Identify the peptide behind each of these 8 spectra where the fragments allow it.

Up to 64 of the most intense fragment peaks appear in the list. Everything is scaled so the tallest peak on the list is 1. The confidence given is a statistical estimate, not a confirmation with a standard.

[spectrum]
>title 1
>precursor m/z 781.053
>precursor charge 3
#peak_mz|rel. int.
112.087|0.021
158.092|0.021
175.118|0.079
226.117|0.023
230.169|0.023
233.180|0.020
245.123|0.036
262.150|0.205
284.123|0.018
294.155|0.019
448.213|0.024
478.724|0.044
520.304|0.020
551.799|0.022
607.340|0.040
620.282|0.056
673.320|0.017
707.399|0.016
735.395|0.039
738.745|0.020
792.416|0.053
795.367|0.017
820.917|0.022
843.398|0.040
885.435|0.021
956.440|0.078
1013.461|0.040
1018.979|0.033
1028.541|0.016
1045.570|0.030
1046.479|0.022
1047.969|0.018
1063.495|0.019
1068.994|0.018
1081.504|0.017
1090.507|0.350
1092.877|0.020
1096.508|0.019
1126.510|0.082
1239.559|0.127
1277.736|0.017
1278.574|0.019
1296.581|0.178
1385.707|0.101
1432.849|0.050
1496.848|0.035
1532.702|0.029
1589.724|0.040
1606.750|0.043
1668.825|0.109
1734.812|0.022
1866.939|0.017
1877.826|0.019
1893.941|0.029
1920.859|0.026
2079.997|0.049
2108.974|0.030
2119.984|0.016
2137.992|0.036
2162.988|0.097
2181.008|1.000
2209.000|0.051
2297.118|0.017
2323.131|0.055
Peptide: (tmtpro)-GTGSQGPRGP(ox)P(ox)GP(ox)P(ox)GPQGESR, probability 75%
Peaks accounted for:
  262.150 y2
  1296.581 y13
  1239.559 y12
  1668.825 b15
  1385.707 b12
  1126.510 y11
  175.118 y1
  956.440 y9
  620.282 y12²⁺
  792.416 b6
  2079.997 b19
  478.724 y9²⁺
  1606.750 y16
  607.340 b4
  1589.724 y16-NH3
  1013.461 y10
  843.398 y8
  735.395 b5
  245.123 y2-NH3
  1045.570 b8
  1532.702 y15-NH3
  1893.941 b17
  448.213 y4
  226.117 int. PQ
  551.799 b9²⁺
  1734.812 y17
  158.092 y1-NH3
  112.087 imm R-NH3
  520.304 b3
  1278.574 y13-H2O
  284.123 int. GP(ox)P(ox)
  673.320 y6
  795.367 y16-NH3²⁺
  707.399 a5
  1028.541 b8-NH3

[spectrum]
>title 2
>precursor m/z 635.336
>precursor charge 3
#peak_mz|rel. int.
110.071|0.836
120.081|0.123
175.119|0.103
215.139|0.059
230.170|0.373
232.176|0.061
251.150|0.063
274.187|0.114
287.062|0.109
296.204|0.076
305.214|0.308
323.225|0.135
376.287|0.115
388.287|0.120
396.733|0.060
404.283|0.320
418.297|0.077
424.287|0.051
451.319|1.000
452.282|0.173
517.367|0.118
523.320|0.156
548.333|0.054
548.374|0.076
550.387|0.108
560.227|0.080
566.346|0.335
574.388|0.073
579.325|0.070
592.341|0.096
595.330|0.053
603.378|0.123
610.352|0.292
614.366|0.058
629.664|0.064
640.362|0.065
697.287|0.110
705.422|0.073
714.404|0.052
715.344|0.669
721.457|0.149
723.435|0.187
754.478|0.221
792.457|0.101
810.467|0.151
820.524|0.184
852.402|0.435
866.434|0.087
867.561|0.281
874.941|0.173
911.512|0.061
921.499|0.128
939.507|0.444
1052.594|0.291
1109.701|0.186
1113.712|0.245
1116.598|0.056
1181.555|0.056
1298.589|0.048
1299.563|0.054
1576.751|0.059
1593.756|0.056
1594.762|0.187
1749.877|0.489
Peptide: [+304.2071]-FASLSELHC[+45.9877]DK[+304.2071], probability 90%
Peaks accounted for:
  451.319 y1
  110.071 imm H
  715.344 y3
  939.507 b6
  852.402 y4
  566.346 y2
  305.214 whole tag
  610.352 b3
  1052.594 b7
  723.435 b4
  452.282 b1
  523.320 b2
  810.467 b5
  921.499 b6-H2O
  120.081 imm F
  287.062 int. HC[+45.9877]
  792.457 b5-H2O
  592.341 b3-H2O
  705.422 b4-H2O
  629.664 precursor-NH3³⁺
  251.150 int. LH
  911.512 a6
  1181.555 y7
  548.333 y2-H2O
  595.330 b8²⁺
  424.287 a1

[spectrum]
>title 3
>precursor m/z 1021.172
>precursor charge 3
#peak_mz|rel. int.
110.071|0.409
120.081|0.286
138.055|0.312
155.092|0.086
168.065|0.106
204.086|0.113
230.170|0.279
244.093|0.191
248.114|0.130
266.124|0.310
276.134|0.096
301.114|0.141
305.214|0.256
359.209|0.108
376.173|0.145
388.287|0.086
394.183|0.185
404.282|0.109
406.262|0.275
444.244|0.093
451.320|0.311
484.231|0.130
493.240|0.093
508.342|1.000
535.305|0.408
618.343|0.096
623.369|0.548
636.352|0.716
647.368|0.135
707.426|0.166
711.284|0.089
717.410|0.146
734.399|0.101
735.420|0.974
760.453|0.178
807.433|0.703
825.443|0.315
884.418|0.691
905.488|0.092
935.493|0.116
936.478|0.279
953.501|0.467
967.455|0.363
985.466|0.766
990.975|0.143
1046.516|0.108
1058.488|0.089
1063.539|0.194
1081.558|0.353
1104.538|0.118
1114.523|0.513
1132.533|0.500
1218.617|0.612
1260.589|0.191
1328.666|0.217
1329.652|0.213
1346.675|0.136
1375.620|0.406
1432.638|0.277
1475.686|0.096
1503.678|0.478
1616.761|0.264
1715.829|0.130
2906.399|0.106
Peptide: [+304.2071]-TETVC[+45.9877]TFQDGALVQHQQW[+15.9949]DGK[+304.2071], probability 40%
Peaks accounted for:
  508.342 y2
  735.420 b4
  985.466 b6
  636.352 b3
  807.433 y4-H2O
  884.418 b5
  1218.617 y7
  623.369 y3
  1114.523 b7-H2O
  1132.533 b7
  1503.678 b11
  953.501 y5
  110.071 imm H
  535.305 b2
  1375.620 b9
  967.455 b6-H2O
  1081.558 y6
  825.443 y4
  451.320 y1
  266.124 int. QH
  120.081 imm F
  936.478 y5-NH3
  1432.638 b10
  406.262 b1
  1616.761 b12
  305.214 whole tag
  1328.666 y8-H2O
  1329.652 y8-NH3
  1063.539 y6-H2O
  244.093 int. QD
  1260.589 b8
  394.183 int. QHQ
  707.426 a4
  717.410 b4-H2O
  990.975 b15²⁺
  301.114 int. QDG
  1346.675 y8
  1715.829 b13
  1104.538 a7
  935.493 y5-H2O
  276.134 int. FQ
  1475.686 a11
  618.343 b3-H2O

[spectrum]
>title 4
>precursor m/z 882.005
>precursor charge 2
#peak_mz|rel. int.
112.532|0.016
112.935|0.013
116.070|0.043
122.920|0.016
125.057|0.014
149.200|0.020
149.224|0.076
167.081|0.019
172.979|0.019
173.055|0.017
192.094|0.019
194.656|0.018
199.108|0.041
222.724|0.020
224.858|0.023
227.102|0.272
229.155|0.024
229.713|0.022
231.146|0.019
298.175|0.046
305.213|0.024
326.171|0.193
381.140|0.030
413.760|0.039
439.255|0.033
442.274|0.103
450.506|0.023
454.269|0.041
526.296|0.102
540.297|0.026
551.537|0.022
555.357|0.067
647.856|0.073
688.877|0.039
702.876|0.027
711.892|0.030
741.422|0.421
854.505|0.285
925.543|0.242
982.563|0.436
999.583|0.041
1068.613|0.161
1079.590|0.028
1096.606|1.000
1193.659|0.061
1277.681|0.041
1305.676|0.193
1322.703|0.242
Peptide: (tmtpro)-HIADLAGNPEVILP, probability 99%
Modified residues: a TMTpro tag on the N-terminus
Calculated monoisotopic mass: 1761.9950 Da
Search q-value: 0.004
Cleavage: one end was not made by the enzyme
Order not fixed by the main ion series: A3-D4, V11-I12
Peaks accounted for:
  1096.606 b8
  982.563 b7
  741.422 b4
  854.505 b5
  227.102 int. PE
  1322.703 b10
  925.543 b6
  1305.676 b10-NH3
  326.171 int. PEV
  1068.613 a8
  442.274 b1
  555.357 b2
  1193.659 b9
  116.070 y1
  199.108 int. PE-CO
  439.255 int. PEVI
  1079.590 b8-NH3
  702.876 b11-NH3²⁺
  540.297 b8-NH3²⁺
  229.155 y2
  305.213 whole tag

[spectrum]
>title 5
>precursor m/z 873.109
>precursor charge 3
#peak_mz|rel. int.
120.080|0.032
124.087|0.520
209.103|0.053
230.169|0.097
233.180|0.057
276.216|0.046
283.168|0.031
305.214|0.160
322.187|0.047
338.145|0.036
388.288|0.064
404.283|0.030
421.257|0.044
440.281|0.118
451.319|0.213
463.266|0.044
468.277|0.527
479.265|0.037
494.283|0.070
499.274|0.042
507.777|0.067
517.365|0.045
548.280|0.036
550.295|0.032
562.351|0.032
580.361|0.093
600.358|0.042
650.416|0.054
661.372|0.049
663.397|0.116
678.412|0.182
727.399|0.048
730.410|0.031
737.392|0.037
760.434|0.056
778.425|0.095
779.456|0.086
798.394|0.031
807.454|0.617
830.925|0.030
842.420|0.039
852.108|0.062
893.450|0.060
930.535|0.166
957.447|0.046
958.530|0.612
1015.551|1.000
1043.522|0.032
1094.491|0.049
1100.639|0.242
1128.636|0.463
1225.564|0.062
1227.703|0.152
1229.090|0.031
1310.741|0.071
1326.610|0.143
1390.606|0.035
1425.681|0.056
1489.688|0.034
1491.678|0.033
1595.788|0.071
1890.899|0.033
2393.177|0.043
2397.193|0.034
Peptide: (tmtpro)-YPIEHGIITNW(diox)DDM(ox)EK(tmtpro), probability 85%
Modified residues: a TMTpro tag on the N-terminus, dioxidation on W11, oxidation on M14 and a TMTpro tag on K16
Calculated monoisotopic mass: 2616.3027 Da
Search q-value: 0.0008
Order not fixed by the main ion series: P2-I3, H5-I8, T9-W11
Peaks accounted for:
  807.454 b4
  468.277 b1
  451.319 y1
  678.412 b3
  305.214 whole tag
  1227.703 b8
  1326.610 y8-CH4SO
  440.281 a1
  663.397 y3-CH4SO
  778.425 y4-CH4SO
  580.361 y2
  779.456 a4
  1310.741 b9-H2O
  1225.564 y7-CH4SO
  893.450 y5-CH4SO
  650.416 a3
  727.399 y3
  957.447 y5
  421.257 int. HGII
  842.420 y4
  1390.606 y8
  1890.899 b13
  562.351 y2-H2O
  830.925 b11²⁺

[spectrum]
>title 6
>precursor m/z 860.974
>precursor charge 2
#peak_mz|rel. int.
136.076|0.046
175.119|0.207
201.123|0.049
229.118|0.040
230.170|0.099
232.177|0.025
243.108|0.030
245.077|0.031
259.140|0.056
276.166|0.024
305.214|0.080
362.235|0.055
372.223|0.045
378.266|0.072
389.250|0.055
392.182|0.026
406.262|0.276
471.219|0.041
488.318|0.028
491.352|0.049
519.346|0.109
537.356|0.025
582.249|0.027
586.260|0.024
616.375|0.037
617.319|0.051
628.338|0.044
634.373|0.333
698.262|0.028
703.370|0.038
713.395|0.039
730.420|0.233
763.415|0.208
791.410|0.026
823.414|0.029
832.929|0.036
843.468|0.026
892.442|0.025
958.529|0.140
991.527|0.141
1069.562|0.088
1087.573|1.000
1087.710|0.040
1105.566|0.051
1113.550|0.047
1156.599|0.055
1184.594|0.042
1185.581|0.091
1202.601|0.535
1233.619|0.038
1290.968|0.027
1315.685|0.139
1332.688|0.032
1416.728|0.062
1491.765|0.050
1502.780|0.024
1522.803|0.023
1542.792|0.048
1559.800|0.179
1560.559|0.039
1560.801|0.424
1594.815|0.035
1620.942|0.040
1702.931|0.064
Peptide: (tmtpro)-TIN(deam)EVENQVLTR, probability 99%
Modified residues: a TMTpro tag on the N-terminus and deamidation on N3
Calculated monoisotopic mass: 1719.9328 Da
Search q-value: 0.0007
Order not fixed by the main ion series: V5-E6
Peaks accounted for:
  1087.573 y9
  1202.601 y10
  634.373 b3
  406.262 b1
  730.420 y6
  763.415 b4
  175.119 y1
  991.527 b6
  958.529 y8
  1315.685 y11
  519.346 b2
  1185.581 y10-NH3
  1069.562 y9-H2O
  305.214 whole tag
  378.266 a1
  259.140 y2-NH3
  389.250 y3
  1105.566 b7
  201.123 int. IN(deam)-CO
  491.352 a2
  372.223 y3-NH3
  1184.594 y10-H2O
  471.219 int. VENQ
  229.118 int. IN(deam)
  713.395 y6-NH3
  1233.619 b8
  616.375 y5
  1332.688 b9
  245.077 int. N(deam)E
  243.108 int. NQ
  488.318 y4
  276.166 y2

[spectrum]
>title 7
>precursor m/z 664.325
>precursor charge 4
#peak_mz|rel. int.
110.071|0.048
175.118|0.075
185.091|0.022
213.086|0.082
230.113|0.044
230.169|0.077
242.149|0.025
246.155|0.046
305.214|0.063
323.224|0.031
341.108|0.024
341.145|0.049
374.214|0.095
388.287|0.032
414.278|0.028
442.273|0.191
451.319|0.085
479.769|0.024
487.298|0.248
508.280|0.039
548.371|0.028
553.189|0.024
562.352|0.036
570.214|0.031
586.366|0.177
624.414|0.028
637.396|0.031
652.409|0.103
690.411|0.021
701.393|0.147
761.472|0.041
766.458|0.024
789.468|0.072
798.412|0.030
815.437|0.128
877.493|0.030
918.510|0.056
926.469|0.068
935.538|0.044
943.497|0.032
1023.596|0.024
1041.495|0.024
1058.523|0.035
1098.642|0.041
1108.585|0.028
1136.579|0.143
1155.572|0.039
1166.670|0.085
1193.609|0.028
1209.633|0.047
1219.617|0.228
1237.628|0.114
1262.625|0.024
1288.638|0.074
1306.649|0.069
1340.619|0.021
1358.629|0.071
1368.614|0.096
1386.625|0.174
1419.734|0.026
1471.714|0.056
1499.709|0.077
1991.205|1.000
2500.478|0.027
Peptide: [+304.2071]-HPLHEW[+31.9898]TC[+45.9877]LPDQNDVIQAR, probability 40%
Peaks accounted for:
  487.298 y4
  1219.617 b7-H2O
  442.273 b1
  586.366 y5
  1386.625 b8
  701.393 y6
  1136.579 b6
  815.437 y7
  1237.628 b7
  652.409 b3
  1368.614 b8-H2O
  374.214 y3
  213.086 int. PD
  1499.709 b9
  175.118 y1
  789.468 b4
  1358.629 a8
  926.469 y8-NH3
  305.214 whole tag
  1471.714 a9
  918.510 b5
  341.145 int. PDQ
  110.071 imm H
  1209.633 a7
  246.155 y2
  761.472 a4
  1155.572 y10
  1058.523 y9
  943.497 y8
  570.214 int. PDQND
  798.412 y7-NH3
  624.414 a3
  1108.585 a6
  414.278 a1
  242.149 int. IQ
  1041.495 y9-NH3
  185.091 int. PD-CO

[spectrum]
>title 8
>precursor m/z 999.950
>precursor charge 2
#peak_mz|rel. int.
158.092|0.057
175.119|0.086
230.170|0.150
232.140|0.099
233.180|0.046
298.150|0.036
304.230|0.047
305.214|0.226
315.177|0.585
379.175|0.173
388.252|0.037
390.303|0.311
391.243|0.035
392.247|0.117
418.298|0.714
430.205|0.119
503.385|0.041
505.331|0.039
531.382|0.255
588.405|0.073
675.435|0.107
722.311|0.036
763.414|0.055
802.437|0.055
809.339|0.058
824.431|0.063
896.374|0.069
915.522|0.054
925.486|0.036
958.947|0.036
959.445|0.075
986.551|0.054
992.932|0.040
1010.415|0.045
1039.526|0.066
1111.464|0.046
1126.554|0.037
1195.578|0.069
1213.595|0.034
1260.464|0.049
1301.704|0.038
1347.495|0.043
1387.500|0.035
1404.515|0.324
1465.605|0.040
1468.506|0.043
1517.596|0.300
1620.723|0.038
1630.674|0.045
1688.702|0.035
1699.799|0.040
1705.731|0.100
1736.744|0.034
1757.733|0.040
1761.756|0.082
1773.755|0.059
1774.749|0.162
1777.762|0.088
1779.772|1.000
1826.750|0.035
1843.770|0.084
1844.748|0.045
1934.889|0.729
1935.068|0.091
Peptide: [+304.2071]-LIGSC[+45.9877]TNSSYEDM[+15.9949]GR, probability 90%
Peaks accounted for:
  418.298 b1
  315.177 y3-CH4SO
  1404.515 y13-CH4SO
  390.303 a1
  1517.596 y14-CH4SO
  531.382 b2
  305.214 whole tag
  379.175 y3
  430.205 y4-CH4SO
  675.435 b4
  232.140 y2
  175.119 y1
  588.405 b3
  896.374 y8-CH4SO
  1195.578 b9-H2O
  1039.526 b7
  824.431 b5
  809.339 y7-CH4SO
  158.092 y1-NH3
  1260.464 y11-CH4SO
  1111.464 y10-CH4SO
  1010.415 y9-CH4SO
  1347.495 y12-CH4SO
  1468.506 y13
  503.385 a2
  1620.723 b12
  1126.554 b8
  925.486 b6
  722.311 y6-CH4SO
  1213.595 b9

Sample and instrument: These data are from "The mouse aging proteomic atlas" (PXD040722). The biological source of the sample is Mus musculus. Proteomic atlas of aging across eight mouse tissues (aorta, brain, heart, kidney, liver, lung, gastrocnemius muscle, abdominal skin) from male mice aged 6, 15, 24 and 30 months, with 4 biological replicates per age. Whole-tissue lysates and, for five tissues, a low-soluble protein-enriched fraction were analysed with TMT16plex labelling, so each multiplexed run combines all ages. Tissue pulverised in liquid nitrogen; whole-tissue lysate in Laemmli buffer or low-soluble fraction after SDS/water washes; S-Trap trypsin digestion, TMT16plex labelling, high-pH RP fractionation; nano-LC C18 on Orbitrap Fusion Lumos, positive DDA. The proteins had been digested by trypsin. MS/MS acquired on Orbitrap Fusion Lumos.